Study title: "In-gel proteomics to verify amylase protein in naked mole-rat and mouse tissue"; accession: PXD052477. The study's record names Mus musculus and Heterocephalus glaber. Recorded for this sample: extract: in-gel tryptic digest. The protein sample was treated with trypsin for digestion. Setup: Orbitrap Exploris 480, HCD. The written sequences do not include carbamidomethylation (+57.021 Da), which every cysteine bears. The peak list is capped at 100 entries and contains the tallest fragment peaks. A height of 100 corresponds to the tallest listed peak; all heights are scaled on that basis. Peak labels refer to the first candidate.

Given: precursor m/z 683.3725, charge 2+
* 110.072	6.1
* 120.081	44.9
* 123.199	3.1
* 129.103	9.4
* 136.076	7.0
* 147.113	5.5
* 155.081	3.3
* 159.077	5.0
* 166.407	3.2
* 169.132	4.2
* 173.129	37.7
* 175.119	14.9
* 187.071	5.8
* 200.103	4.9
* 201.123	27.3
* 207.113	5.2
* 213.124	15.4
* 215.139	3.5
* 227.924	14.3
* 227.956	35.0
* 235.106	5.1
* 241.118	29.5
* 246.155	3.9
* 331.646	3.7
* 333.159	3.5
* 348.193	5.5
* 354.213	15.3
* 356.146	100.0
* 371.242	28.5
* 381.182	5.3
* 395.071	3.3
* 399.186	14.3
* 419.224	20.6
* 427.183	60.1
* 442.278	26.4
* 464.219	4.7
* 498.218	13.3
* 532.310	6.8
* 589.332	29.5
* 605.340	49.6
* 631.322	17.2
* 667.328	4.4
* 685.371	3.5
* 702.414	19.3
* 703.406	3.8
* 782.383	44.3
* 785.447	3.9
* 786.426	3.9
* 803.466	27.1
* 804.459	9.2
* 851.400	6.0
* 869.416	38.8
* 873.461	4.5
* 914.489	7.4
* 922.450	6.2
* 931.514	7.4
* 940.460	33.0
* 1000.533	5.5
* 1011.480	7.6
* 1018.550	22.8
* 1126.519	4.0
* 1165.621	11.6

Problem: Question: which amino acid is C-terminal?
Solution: K, lysine.

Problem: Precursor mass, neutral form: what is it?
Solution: The expression (m/z − 1.00728) × 2 evaluates to 1364.730 Da.

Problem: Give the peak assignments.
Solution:
m/z 147.113: y1
m/z 419.224: y4
m/z 532.310: y5
m/z 589.332: y6
m/z 702.414: y7
m/z 803.466: y8
m/z 931.514: y9
m/z 1018.550: y10
m/z 1165.621: y11
m/z 201.123: b2
m/z 348.193: b3
m/z 129.103: y1-H2O
m/z 785.447: y8-H2O
m/z 786.426: y8-NH3
m/z 914.489: y9-NH3
m/z 1000.533: y10-H2O
m/z 173.129: a2
m/z 120.081: immonium F

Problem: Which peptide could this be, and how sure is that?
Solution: SLFSQTLGLGSQK, very high

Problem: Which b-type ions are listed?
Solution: b2 and b3.

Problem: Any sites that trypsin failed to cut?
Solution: The peptide contains none.